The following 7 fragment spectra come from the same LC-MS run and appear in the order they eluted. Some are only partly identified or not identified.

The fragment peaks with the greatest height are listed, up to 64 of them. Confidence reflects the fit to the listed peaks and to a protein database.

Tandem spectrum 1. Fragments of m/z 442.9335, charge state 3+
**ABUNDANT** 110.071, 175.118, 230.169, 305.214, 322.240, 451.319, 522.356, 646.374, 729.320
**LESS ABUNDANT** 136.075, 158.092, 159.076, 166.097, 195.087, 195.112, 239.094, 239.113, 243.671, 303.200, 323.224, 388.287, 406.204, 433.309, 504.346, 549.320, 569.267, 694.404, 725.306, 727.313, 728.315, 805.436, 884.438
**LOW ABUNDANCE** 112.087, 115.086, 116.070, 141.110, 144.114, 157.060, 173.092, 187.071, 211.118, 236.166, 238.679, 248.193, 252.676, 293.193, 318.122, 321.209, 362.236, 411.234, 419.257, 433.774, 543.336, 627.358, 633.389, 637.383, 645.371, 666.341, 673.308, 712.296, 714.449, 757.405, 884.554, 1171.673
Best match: (+304.21)-KAEGDAK(+304.21) 50%; or K(+304.21)AEGDAK(+304.21) 30%
Same sequence; the site is what is uncertain.
What each peak is (top candidate): 243.671 b2-H2O++ | 252.676 b2++ | 305.214 cleaved tag | 433.309 b1 | 451.319 y1 | 504.346 b2 | 522.356 y2 | 633.389 b3 | 637.383 y3 | 694.404 y4 | 805.436 b5

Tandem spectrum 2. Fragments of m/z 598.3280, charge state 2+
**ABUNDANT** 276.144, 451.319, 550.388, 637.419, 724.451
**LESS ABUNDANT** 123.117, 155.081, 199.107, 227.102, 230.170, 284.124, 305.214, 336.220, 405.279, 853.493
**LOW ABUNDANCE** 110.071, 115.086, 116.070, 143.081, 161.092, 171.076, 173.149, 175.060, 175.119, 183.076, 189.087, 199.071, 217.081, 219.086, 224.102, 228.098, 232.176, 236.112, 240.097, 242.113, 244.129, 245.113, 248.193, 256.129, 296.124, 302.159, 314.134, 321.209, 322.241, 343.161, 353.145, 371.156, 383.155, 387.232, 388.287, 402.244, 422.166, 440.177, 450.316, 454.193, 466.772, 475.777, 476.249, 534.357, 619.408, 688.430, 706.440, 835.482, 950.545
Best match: TSGPESSVK(+304.21) 99%
Calculated monoisotopic mass: 1194.6417 Da
What each peak is: 155.081 internal GP | 161.092 a2 | 171.076 b2-H2O | 189.087 b2 | 199.071 internal ES-H2O | 199.107 internal PE-CO | 217.081 internal ES | 224.102 internal SGP-H2O | 227.102 internal PE | 228.098 b3-H2O | 242.113 internal SGP | 284.124 internal GPE | 296.124 internal PES-H2O | 305.214 cleaved tag | 314.134 internal PES | 343.161 b4 | 371.156 internal SGPE | 451.319 y1 | 454.193 b5-H2O | 466.772 y6-H2O++ | 475.777 y6++ | 550.388 y2 | 619.408 y3-H2O | 637.419 y3 | 706.440 y4-H2O | 724.451 y4 | 835.482 y5-H2O | 853.493 y5 | 950.545 y6

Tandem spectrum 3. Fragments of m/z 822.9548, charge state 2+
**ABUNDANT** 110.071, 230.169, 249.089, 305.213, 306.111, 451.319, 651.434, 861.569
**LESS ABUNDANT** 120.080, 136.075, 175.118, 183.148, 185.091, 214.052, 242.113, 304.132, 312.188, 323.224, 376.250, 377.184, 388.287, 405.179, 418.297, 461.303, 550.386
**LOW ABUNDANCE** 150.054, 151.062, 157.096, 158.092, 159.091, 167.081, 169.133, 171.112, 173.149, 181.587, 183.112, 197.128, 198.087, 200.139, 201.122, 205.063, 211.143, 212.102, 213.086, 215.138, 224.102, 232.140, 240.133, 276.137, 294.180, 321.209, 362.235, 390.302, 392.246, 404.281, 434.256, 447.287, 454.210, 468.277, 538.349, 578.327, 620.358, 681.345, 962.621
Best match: TM(+15.99)GVMFTPLTVK(+304.21) 99%
Calculated monoisotopic mass: 1643.8951 Da
What each peak is: 120.080 immonium F | 185.091 b2-CH4SO | 242.113 b3-CH4SO | 249.089 b2 | 294.180 internal TPL-H2O | 304.132 internal M(+15.99)GV | 305.213 cleaved tag | 306.111 b3 | 312.188 internal TPL | 377.184 a4 | 405.179 b4 | 451.319 y1 | 550.386 y2 | 651.434 y3 | 861.569 y5 | 962.621 y6

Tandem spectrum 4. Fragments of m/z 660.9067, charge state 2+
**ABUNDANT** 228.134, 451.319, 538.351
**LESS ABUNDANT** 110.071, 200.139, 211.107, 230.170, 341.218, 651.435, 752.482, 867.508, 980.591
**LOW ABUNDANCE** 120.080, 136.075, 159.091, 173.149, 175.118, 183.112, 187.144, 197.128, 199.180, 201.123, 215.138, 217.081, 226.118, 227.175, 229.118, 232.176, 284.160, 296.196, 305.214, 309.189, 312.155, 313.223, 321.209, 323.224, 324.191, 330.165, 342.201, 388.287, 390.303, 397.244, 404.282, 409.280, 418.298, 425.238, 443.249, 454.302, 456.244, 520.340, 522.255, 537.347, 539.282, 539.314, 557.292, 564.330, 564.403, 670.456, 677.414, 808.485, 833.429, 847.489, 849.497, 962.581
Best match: LNILDTLSK(+304.21) 99%
Calculated monoisotopic mass: 1319.7985 Da
What each peak is: 183.112 internal LS-H2O | 187.144 internal TL-CO | 197.128 internal TL-H2O | 199.180 internal IL-CO | 200.139 a2 | 201.123 internal LS | 211.107 b2-NH3 | 215.138 internal TL | 217.081 internal DT | 227.175 internal IL | 228.134 b2 | 229.118 internal LD | 305.214 cleaved tag | 312.155 internal LDT-H2O | 313.223 a3 | 324.191 b3-NH3 | 330.165 internal LDT | 341.218 b3 | 342.201 internal ILD | 443.249 internal ILDT | 451.319 y1 | 454.302 b4 | 456.244 internal NILD | 520.340 y2-H2O | 538.351 y2 | 651.435 y3 | 752.482 y4 | 849.497 y5-H2O | 867.508 y5 | 962.581 y6-H2O | 980.591 y6

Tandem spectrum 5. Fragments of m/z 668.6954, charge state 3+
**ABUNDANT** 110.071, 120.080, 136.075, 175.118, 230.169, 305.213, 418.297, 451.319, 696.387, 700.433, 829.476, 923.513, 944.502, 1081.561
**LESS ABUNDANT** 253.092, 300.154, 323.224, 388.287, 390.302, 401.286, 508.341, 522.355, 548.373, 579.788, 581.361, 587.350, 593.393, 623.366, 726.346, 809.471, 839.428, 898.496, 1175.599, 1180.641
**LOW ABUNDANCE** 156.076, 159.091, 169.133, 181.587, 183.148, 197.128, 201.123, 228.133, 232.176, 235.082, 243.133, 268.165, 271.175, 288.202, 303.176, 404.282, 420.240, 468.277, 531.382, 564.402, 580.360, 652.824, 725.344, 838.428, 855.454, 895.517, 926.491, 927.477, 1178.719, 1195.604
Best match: (+304.21)-LYDLNHN(+0.98)EIGELIR 99%
Calculated monoisotopic mass: 2003.0648 Da
What each peak is: 110.071 immonium H | 136.075 immonium Y | 175.118 y1 | 228.133 internal LN | 243.133 internal EI | 253.092 internal HN(+0.98) | 271.175 y2-NH3 | 288.202 y2 | 300.154 internal EIG | 305.213 cleaved tag | 390.302 a1 | 401.286 y3 | 418.297 b1 | 579.788 b7-NH3++ | 581.361 b2 | 587.350 y5 | 652.824 b8++ | 696.387 b3 | 700.433 y6 | 809.471 b4 | 829.476 y7 | 895.517 a5 | 923.513 b5 | 926.491 y8-H2O | 927.477 y8-NH3 | 944.502 y8 | 1081.561 y9 | 1175.599 b7 | 1195.604 y10

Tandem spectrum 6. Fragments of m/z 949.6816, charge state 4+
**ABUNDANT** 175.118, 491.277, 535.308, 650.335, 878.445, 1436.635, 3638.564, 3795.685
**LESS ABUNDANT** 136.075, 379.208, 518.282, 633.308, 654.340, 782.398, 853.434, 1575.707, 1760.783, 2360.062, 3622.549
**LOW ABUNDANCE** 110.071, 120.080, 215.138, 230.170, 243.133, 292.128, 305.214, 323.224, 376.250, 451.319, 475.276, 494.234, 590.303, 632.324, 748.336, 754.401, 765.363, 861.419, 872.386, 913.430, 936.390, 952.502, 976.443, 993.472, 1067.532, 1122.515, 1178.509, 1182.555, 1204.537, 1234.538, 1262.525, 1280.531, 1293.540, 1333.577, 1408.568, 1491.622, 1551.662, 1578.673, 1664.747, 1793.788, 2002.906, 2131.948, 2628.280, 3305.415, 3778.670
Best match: (+304.21)-ADYQAVDDEIEANIEEIDANEEDIDDGFRR with a sodium ion in place of a proton (+21.982 Da) (unlocalised) 90%
What each peak is: 120.080 immonium F | 136.075 immonium Y | 175.118 y1 | 215.138 internal EI-CO | 243.133 internal EI | 292.128 internal YQ | 305.214 cleaved tag | 376.250 b1 | 491.277 b2 | 518.282 y4-NH3 | 535.308 y4 | 632.324 y5-H2O | 633.308 y5-NH3 | 650.335 y5 | 654.340 b3 | 748.336 y6-NH3 | 754.401 a4 | 765.363 y6 | 782.398 b4 | 853.434 b5 | 861.419 y7-NH3 | 878.445 y7 | 952.502 b6 | 976.443 y8-NH3 | 993.472 y8 | 1067.532 b7 | 1122.515 y9 | 1204.537 b8 | 1234.538 y10-NH3 | 1333.577 b9 | 1436.635 y12 | 1551.662 y13 | 1575.707 b11 | 1664.747 y14 | 1760.783 b13 | 1793.788 y15 | 2002.906 b15 | 2131.948 b16 | 2360.062 b18 | 3305.415 y28 | 3795.685 p

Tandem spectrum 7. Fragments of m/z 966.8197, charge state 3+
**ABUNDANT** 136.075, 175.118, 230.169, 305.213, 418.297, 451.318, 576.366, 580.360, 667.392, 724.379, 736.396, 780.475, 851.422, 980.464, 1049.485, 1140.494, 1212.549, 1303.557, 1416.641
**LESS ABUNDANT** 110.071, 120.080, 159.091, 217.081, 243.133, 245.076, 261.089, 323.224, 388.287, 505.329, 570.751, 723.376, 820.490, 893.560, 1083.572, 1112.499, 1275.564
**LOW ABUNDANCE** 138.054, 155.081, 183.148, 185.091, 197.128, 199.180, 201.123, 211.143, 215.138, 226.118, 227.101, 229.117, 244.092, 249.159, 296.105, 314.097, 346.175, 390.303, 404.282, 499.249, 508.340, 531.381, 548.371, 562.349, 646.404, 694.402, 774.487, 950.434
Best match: (+304.21)-LSAC(+57.02)DEC(+57.02)YISEMELLLSEK(+304.21) 99%
Calculated monoisotopic mass: 2897.4358 Da
What each peak is: 136.075 immonium Y | 201.123 internal IS | 215.138 internal EL-CO | 217.081 internal SE | 243.133 internal EL | 245.076 internal DE | 261.089 internal EM | 305.213 cleaved tag | 390.303 a1 | 418.297 b1 | 451.318 y1 | 505.329 b2 | 548.371 a3 | 562.349 y2-H2O | 576.366 b3 | 580.360 y2 | 667.392 y3 | 736.396 b4 | 780.475 y4 | 851.422 b5 | 893.560 y5 | 980.464 b6 | 1112.499 a7 | 1140.494 b7 | 1275.564 a8 | 1303.557 b8 | 1416.641 b9

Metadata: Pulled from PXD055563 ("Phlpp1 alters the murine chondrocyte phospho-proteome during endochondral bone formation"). Sample from Mus musculus. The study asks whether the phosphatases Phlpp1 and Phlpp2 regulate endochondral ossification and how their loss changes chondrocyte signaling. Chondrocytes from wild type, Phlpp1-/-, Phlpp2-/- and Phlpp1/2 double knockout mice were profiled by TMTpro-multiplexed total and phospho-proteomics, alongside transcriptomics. Sample conditions: material: chondrocytes; extract: total protein (unenriched); fraction: 11. Protease used: trypsin. Acquisition instrument: Orbitrap Fusion Lumos.